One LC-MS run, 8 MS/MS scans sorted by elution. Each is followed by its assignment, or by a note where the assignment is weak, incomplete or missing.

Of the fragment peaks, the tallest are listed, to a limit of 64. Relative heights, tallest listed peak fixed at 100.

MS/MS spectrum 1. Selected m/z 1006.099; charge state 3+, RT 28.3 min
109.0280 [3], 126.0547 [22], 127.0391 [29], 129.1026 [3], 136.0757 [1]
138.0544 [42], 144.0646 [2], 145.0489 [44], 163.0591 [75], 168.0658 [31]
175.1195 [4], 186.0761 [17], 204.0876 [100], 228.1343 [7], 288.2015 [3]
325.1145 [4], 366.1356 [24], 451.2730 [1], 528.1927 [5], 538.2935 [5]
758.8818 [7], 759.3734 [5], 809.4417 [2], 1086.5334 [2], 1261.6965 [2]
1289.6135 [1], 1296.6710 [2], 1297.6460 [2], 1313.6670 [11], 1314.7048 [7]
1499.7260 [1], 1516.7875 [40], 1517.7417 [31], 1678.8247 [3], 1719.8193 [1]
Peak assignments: 175.1195 -> y1 +R, 288.2015 -> y2 +L, 451.2730 -> y3 +Y, 538.2935 -> y4 +S, 809.4417 -> y7 +GTI, 228.1343 -> b2 +IN, 759.3734 -> b7-NH3, 138.0544 -> oxonium HexNAc fragment, 144.0646 -> oxonium HexNAc fragment, 168.0658 -> oxonium HexNAc-2H2O, 186.0761 -> oxonium HexNAc-H2O, 204.0876 -> oxonium HexNAc, 366.1356 -> oxonium HexHexNAc, 528.1927 -> oxonium Hex2HexNAc, 758.8818 -> Y1++, 1313.6670 -> Y0, 1516.7875 -> Y1, 1719.8193 -> Y2, 136.0757 -> immonium Y
Ranking:
* INYN[Glycan:HexNAc2Hex8]GTISYLR: 90%
Modifications: an N-glycan of composition HexNAc2Hex8 on N4
Molecular formula: C123H198N18O68
Neutral mass: 3015.275 Da

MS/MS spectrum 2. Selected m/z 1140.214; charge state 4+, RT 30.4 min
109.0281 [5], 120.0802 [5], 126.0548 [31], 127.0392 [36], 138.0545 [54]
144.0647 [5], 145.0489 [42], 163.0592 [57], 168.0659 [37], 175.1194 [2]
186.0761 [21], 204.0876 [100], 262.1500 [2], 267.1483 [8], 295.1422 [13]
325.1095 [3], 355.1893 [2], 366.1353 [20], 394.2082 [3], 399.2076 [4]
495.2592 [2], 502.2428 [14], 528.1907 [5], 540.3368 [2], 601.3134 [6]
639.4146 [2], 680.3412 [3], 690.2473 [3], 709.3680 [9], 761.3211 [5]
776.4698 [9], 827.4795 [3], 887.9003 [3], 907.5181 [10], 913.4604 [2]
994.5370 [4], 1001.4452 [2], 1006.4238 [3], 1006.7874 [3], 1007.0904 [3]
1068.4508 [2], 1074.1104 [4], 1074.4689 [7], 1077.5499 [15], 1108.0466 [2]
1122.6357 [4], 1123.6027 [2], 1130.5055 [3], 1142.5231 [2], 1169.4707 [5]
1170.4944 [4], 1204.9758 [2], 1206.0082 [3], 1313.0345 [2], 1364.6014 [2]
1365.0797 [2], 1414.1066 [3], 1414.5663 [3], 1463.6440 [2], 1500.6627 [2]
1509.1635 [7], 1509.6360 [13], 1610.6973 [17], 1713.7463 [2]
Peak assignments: 175.1194 -> y1 +R, 262.1500 -> y2 +S, 399.2076 -> y3 +H, 709.3680 -> y6 +PNV, 355.1893 -> y6++, 913.4604 -> y8 +GF, 1130.5055 -> y10 +GC[Carbamidomethyl], 1364.6014 -> y12 +AY, 887.9003 -> y16++, 1169.4707 -> y21++, 1204.9758 -> y22++ +A, 295.1422 -> b2 +FF, 394.2082 -> b3 +V, 495.2592 -> b4 +T, 680.3412 -> b6 +NA, 761.3211 -> b14-NH3++, 267.1483 -> a2, 138.0545 -> oxonium HexNAc fragment, 144.0647 -> oxonium HexNAc fragment, 168.0659 -> oxonium HexNAc-2H2O, 186.0761 -> oxonium HexNAc-H2O, 204.0876 -> oxonium HexNAc, 366.1353 -> oxonium HexHexNAc, 528.1907 -> oxonium Hex2HexNAc, 1006.4238 -> Y0+++, 1074.1104 -> Y1+++, 1509.1635 -> Y0++, 1610.6973 -> Y1++, 120.0802 -> immonium F
Ranking:
* FFVTN[Glycan:HexNAc2Hex7]ASC[Carbamidomethyl]C[Carbamidomethyl]GVGTHDAYGC[Carbamidomethyl]GFPNVHSR: 90%
Modifications: an N-glycan of composition HexNAc2Hex7 on N5, carbamidomethylation on C8, carbamidomethylation on C9 and carbamidomethylation on C19
Molecular formula: C187H281N41O85S3
Neutral mass: 4556.827 Da

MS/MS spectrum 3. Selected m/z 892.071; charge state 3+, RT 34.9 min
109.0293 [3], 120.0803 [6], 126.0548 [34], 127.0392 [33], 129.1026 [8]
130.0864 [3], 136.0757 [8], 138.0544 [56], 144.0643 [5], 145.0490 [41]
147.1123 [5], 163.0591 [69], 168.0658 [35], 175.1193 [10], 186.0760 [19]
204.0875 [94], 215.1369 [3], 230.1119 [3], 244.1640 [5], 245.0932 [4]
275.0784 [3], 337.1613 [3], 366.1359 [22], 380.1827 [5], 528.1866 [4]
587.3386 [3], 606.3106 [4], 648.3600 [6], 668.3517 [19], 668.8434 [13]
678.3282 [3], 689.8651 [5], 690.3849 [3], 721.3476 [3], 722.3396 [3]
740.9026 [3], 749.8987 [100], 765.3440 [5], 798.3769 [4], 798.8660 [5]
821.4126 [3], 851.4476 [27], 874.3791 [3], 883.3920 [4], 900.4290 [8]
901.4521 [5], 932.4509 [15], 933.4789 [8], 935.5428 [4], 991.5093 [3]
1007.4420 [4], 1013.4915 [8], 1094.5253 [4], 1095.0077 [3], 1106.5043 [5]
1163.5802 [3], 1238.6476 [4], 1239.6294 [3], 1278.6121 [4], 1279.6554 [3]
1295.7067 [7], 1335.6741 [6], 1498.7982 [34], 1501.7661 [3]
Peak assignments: 147.1123 -> y1 +K, 244.1640 -> y2 +P, 935.5428 -> y8, 129.1026 -> y1-H2O, 130.0864 -> y1-NH3, 245.0932 -> b2-NH3, 678.3282 -> b6-H2O, 138.0544 -> oxonium HexNAc fragment, 144.0643 -> oxonium HexNAc fragment, 168.0658 -> oxonium HexNAc-2H2O, 186.0760 -> oxonium HexNAc-H2O, 204.0875 -> oxonium HexNAc, 366.1359 -> oxonium HexHexNAc, 528.1866 -> oxonium Hex2HexNAc, 648.3600 -> Y0++, 749.8987 -> Y1++, 851.4476 -> Y2++, 932.4509 -> Y3++, 1013.4915 -> Y4++, 1094.5253 -> Y5++, 1295.7067 -> Y0, 1498.7982 -> Y1, 120.0803 -> immonium F
Ranking:
* FN[Glycan:HexNAc2Hex6]VSTFLSRPK: 90%
Modifications: an N-glycan of composition HexNAc2Hex6 on N2
Molecular formula: C112H180N18O56
Neutral mass: 2673.191 Da

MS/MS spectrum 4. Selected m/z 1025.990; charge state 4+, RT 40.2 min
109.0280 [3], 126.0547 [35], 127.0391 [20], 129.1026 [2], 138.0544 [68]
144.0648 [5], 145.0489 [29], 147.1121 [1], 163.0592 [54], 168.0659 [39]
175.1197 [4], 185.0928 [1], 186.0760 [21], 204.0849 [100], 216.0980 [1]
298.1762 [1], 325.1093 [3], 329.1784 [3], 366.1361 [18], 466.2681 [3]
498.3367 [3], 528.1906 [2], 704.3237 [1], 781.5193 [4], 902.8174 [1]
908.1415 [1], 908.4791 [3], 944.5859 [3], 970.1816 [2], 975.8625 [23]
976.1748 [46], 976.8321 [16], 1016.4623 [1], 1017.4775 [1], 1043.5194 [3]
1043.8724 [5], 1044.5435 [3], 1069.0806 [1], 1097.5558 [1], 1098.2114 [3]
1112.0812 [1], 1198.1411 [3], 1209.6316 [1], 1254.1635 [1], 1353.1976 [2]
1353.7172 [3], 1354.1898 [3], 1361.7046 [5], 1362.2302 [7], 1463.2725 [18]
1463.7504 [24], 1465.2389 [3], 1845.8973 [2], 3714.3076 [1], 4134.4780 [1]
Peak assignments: 175.1197 -> y1 +R, 498.3367 -> y4 +PLI, 781.5193 -> y7 +GLI, 944.5859 -> y8 +Y, 1254.1635 -> y23++, 216.0980 -> b2 +TN, 329.1784 -> b3 +L, 1209.6316 -> b23-NH3++, 138.0544 -> oxonium HexNAc fragment, 144.0648 -> oxonium HexNAc fragment, 168.0659 -> oxonium HexNAc-2H2O, 186.0760 -> oxonium HexNAc-H2O, 204.0849 -> oxonium HexNAc, 366.1361 -> oxonium HexHexNAc, 528.1906 -> oxonium Hex2HexNAc, 908.1415 -> Y0+++, 975.8625 -> Y1+++, 1043.5194 -> Y2+++, 1097.5558 -> Y3+++, 1361.7046 -> Y0++, 1463.2725 -> Y1++, 908.4791 -> Y0+++ M+1
Ranking:
* TN[Glycan:HexNAc2Hex6]LTASGPRPNPQGSYHYGLIPLIR: 90%
Modifications: an N-glycan of composition HexNAc2Hex6 on N2
Molecular formula: C174H278N38O75
Neutral mass: 4099.931 Da

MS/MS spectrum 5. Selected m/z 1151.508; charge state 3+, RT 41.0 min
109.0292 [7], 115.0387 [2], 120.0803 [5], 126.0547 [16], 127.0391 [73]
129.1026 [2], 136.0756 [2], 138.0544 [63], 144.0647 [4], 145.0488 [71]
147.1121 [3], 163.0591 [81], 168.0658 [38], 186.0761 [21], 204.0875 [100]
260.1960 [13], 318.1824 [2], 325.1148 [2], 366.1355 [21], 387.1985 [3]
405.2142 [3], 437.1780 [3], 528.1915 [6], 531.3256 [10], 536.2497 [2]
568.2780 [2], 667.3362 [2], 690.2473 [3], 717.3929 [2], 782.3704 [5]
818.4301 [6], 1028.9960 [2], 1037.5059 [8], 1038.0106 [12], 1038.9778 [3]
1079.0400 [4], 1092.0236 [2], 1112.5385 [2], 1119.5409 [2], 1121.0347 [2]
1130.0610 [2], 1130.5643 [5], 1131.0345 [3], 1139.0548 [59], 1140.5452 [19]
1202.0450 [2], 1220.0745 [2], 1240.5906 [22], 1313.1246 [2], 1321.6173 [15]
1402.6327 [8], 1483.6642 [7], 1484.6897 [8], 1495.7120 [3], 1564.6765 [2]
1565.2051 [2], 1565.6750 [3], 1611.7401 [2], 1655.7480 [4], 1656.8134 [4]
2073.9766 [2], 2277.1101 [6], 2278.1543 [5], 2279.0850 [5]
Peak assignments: 147.1121 -> y1 +K, 260.1960 -> y2 +L, 531.3256 -> y4 +RD, 717.3929 -> y6 +AD, 818.4301 -> y7 +T, 318.1824 -> b3 +FGL, 405.2142 -> b4 +S, 568.2780 -> b5 +Y, 667.3362 -> b6 +V, 782.3704 -> b7 +D, 129.1026 -> y1-H2O, 387.1985 -> b4-H2O, 138.0544 -> oxonium HexNAc fragment, 144.0647 -> oxonium HexNAc fragment, 168.0658 -> oxonium HexNAc-2H2O, 186.0761 -> oxonium HexNAc-H2O, 204.0875 -> oxonium HexNAc, 366.1355 -> oxonium HexHexNAc, 528.1915 -> oxonium Hex2HexNAc, 1037.5059 -> Y0++, 1139.0548 -> Y1++, 1240.5906 -> Y2++, 1321.6173 -> Y3++, 1402.6327 -> Y4++, 1483.6642 -> Y5++, 2277.1101 -> Y1, 120.0803 -> immonium F, 136.0756 -> immonium Y, 1038.0106 -> Y0++ M+1
Ranking:
* FGLSYVDFNN[Glycan:HexNAc2Hex6]VTADRDLK: 90%
Modifications: an N-glycan of composition HexNAc2Hex6 on N10
Molecular formula: C145H226N26O70
Neutral mass: 3451.502 Da

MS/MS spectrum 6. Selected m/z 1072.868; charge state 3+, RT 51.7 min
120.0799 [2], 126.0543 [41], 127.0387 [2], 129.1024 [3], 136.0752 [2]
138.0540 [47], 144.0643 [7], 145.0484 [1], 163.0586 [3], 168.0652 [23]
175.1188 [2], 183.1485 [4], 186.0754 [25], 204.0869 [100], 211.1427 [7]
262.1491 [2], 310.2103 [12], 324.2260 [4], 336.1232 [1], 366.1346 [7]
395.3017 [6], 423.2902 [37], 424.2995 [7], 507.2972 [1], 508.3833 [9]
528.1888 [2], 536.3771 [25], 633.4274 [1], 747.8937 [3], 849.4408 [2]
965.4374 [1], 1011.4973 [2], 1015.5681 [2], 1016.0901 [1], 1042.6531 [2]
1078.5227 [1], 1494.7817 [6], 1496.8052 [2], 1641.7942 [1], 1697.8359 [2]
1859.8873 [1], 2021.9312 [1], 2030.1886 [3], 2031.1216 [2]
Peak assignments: nothing assigned
Ranking: no peptide assigned
Neutral mass: 3215.582 Da

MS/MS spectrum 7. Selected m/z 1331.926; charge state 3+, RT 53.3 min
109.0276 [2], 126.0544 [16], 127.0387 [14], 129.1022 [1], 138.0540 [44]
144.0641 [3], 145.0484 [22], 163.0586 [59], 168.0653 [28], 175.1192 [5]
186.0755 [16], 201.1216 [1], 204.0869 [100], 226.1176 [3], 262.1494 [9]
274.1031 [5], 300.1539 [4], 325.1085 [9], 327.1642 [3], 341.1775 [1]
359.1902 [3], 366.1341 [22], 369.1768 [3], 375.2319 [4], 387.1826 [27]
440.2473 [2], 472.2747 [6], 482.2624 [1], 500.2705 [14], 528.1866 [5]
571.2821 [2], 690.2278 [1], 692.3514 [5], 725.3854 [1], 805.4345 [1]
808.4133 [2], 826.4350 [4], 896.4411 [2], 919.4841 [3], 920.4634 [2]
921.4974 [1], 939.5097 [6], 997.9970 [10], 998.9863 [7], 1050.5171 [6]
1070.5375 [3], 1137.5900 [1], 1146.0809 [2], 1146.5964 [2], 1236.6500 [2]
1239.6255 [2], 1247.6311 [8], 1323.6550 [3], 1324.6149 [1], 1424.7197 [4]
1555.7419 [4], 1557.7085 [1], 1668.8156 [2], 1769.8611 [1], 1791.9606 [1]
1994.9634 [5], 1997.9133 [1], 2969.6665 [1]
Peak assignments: 175.1192 -> y1 +R, 262.1494 -> y2 +S, 375.2319 -> y3 +L, 896.4411 -> y16++, 201.1216 -> b2 +IS, 387.1826 -> b4 +GE, 500.2705 -> b5 +I, 725.3854 -> b7 +PQ, 826.4350 -> b8 +T, 939.5097 -> b9 +L, 1070.5375 -> b10 +M, 369.1768 -> b4-H2O, 482.2624 -> b5-H2O, 808.4133 -> b8-H2O, 921.4974 -> b9-H2O, 359.1902 -> a4, 472.2747 -> a5, 138.0540 -> oxonium HexNAc fragment, 144.0641 -> oxonium HexNAc fragment, 168.0653 -> oxonium HexNAc-2H2O, 186.0755 -> oxonium HexNAc-H2O, 204.0869 -> oxonium HexNAc, 366.1341 -> oxonium HexHexNAc, 528.1866 -> oxonium Hex2HexNAc, 1146.0809 -> Y0++, 1247.6311 -> Y1++, 226.1176 -> int PQ, 274.1031 -> int SGE, 300.1539 -> int GEI, 327.1642 -> int PQT, 440.2473 -> int IPQT
Ranking:
* ISGEIPQTLMTSSVMNLN[Glycan:HexNAc2Hex8]LSR: 90%
Modifications: an N-glycan of composition HexNAc2Hex8 on N18
Molecular formula: C160H273N29O83S2
Neutral mass: 3992.756 Da

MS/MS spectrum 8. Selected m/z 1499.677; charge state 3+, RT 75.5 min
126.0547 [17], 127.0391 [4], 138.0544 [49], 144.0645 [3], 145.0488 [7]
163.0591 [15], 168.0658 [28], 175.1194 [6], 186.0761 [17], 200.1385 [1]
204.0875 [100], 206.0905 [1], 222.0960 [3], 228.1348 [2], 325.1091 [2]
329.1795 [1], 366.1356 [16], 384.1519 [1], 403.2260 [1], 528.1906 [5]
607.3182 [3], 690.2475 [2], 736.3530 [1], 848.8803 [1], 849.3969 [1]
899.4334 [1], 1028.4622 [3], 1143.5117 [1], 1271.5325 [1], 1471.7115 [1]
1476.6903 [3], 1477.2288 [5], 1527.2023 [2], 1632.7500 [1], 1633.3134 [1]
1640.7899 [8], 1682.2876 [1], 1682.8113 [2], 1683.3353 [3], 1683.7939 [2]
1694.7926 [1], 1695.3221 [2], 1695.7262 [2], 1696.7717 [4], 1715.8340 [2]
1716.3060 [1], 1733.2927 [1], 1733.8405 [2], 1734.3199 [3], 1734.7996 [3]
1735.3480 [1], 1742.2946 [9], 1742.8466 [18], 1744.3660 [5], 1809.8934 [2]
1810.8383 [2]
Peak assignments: nothing assigned
Ranking: not identified
Neutral mass: 4496.009 Da

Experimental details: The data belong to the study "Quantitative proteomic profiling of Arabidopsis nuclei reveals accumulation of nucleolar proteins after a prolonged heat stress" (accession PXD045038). Derived from Arabidopsis thaliana. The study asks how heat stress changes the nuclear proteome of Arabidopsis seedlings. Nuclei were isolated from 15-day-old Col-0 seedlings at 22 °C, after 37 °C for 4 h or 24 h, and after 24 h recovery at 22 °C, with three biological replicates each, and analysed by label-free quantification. Recorded for this sample: strain: Col-0; material: seedling nuclei; time: 15-day-old seedlings; medium: MS medium with 1% sucrose; extract: nuclear protein extract. Enzyme used for proteolysis: trypsin. Instrument: Q Exactive Plus.